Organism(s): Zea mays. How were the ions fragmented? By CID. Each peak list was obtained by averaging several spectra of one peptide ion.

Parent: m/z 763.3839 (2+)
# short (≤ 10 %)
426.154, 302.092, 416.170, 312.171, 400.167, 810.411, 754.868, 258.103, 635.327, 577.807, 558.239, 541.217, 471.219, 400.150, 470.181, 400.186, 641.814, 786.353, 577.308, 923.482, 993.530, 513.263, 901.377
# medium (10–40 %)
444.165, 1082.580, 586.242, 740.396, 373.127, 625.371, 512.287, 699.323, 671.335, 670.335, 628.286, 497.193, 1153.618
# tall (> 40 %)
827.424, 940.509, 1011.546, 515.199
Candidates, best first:
1. ADADAAALSDLSLHR, confident
Modified residues: none
Molecular formula: C63H104N20O24
Theoretical neutral mass: 1524.7532 Da
Explained intensity: 90%
Peaks accounted for: 258.103 [b3]; 302.092 [internal DAD]; 312.171 [y2]; 373.127 [b4]; 416.170 [a5]; 426.154 [b5-18]; 444.165 [b5]; 497.193 [b6-18]; 512.287 [y4]; 515.199 [b6]; 558.239 [a7]; 577.308 [y11^2]; 577.807 [y11^2 M+1]; 586.242 [b7]; 625.371 [y5]; 670.335 [y13^2]; 671.335 [a8]; 699.323 [b8]; 740.396 [y6]; 754.868 [p-17^2]; 786.353 [b9]; 810.411 [y7-17]; 827.424 [y7]; 901.377 [b10]; 923.482 [y8-17]; 940.509 [y8]; 993.530 [y9-18]; 1011.546 [y9]; 1082.580 [y10]; 1153.618 [y11]